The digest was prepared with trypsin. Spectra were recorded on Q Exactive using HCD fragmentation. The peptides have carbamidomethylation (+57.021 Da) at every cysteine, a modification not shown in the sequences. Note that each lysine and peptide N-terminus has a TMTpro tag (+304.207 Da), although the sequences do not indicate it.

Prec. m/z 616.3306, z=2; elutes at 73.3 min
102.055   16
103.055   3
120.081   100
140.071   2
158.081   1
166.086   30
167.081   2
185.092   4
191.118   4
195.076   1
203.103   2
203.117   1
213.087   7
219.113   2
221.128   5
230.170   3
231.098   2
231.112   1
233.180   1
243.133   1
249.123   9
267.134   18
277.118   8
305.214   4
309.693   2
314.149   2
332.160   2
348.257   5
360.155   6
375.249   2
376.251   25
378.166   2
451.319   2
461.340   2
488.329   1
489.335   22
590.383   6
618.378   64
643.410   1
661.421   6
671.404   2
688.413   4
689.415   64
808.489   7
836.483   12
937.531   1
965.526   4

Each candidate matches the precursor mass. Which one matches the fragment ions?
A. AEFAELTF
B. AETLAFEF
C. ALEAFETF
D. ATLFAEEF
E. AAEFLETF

Candidate C. A count of matched b and y ions gives 4 for A, 3 for B, 8 for C, 5 for D and 5 for E.

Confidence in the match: 0.99
Assignments: imm. E (102.055); imm. F (120.081); y1 (166.086); internal AF-28 (191.118); internal ET-28 (203.103); internal ET-18 (213.087); internal AF (219.113); internal ET (231.098); internal LE (243.133); y2-18 (249.123); y2 (267.134); internal FE (277.118); intact tag (305.214); a1 (348.257); b1 (376.251); y3-18 (378.166); a2 (461.340); b2 (489.335); a3 (590.383); b3 (618.378); a4 (661.421); b4-18 (671.404); b4 (689.415); a5 (808.489); b5 (836.483); a6 (937.531); b6 (965.526)